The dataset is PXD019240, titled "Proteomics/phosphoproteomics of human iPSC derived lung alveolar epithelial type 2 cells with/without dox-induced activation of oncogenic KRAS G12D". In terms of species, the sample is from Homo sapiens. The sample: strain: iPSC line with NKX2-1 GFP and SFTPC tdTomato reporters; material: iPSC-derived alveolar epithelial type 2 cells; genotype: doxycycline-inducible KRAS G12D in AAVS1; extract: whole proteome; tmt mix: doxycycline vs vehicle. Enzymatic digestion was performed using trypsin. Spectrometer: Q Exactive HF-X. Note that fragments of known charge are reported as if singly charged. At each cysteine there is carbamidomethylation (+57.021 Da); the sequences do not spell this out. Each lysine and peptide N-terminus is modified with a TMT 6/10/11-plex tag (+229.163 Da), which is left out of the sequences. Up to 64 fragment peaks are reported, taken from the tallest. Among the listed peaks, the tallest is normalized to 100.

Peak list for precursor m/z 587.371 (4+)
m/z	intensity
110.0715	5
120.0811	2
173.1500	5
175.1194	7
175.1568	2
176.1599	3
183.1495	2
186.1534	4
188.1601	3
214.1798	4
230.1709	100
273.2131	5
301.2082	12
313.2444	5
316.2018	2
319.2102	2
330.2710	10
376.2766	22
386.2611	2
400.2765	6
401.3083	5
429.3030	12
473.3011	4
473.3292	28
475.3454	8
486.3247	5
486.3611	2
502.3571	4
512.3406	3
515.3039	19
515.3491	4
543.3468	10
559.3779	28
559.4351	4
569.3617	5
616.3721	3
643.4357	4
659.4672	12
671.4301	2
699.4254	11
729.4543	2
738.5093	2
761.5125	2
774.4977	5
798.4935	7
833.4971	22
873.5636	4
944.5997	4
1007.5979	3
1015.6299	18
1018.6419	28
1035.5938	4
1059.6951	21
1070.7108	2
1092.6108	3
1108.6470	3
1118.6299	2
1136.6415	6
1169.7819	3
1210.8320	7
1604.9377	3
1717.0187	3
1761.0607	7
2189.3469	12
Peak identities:
376.2766: y1 +K
473.3292: y2 +P
643.4357: y4 +GI
1210.8320: y7 +PLK
833.4971: b3 +KMD
1035.5938: b5 +TT
1136.6415: b6 +T
1761.0607: b10
1118.6299: b6-H2O
559.4351: a1
1007.5979: a5
1108.6470: a6
230.1709: whole tag
Rank 1: KMDTTTPLKGIPK
Match probability: 99%
Mods: only the fixed ones
Calculated mass: 2345.4528 Da
Share of listed intensity explained: 39%
Cleavages seen: 7 of 12
Protein match: Negative elongation factor A (NELFA, Q9H3P2)
Protein's organism: Homo sapiens